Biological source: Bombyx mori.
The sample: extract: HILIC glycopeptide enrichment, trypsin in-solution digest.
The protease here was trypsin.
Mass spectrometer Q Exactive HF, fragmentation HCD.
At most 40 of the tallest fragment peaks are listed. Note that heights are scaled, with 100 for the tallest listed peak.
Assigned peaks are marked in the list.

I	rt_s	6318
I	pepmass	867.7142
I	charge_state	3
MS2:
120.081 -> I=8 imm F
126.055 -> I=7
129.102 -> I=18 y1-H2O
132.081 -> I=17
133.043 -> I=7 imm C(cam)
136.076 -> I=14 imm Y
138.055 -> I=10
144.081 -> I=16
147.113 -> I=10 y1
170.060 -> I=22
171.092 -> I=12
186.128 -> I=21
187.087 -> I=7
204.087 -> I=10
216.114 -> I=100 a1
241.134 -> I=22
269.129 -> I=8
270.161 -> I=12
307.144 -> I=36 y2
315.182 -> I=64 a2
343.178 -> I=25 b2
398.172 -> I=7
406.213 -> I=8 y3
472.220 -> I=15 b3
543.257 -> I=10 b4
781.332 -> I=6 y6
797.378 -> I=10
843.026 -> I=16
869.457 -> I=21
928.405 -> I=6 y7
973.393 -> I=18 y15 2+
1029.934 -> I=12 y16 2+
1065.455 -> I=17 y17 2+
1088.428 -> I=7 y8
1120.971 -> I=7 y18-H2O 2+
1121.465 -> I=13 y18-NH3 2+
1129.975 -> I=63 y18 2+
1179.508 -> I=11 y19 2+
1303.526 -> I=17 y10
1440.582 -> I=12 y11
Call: (cam)-WVEALNNNYHSQC(cam)FNC(cam)TVC(cam)K (possible, 60%)
Precursor neutral mass: 2600.121 Da